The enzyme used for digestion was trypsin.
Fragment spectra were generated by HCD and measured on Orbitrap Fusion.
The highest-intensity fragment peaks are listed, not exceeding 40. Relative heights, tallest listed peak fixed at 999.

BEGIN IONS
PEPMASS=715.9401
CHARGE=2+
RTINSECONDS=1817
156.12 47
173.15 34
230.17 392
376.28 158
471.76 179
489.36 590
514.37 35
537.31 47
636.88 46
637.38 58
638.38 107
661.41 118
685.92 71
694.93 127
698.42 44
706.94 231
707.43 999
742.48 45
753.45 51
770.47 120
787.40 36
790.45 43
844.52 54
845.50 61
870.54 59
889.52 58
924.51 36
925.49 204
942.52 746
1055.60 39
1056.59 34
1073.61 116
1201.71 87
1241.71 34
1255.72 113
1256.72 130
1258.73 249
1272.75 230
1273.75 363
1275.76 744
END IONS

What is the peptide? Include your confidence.
(tmt)-AGIAVEGDIK(tmt), 90%

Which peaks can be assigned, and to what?
230.17 tag ion | 376.28 y1 | 489.36 y2 | 661.41 y4 | 706.94 p-H2O++ | 707.43 p-NH3++ | 790.45 y5 | 889.52 y6

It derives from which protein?
Phosrestin-2 (Arr1, P15372), residues 286 to 295.

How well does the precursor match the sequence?
Against the calculated m/z of 715.9346, the error is +7.7 ppm.

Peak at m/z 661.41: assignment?
The m/z 661.41 peak is y4, meaning the last 4 residues (GDIK), charge 1+.